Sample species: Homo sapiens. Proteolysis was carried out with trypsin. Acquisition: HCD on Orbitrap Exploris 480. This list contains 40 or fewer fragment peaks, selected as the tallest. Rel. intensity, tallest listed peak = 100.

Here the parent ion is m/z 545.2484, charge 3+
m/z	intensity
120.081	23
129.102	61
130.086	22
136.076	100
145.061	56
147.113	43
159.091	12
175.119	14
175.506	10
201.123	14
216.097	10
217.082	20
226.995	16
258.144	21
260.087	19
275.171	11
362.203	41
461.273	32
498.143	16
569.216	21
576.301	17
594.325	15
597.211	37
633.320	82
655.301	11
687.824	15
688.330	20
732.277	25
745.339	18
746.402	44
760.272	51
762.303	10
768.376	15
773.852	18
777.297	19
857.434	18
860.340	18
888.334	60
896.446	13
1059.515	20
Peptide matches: no confident match
Measured neutral mass: 1632.723 Da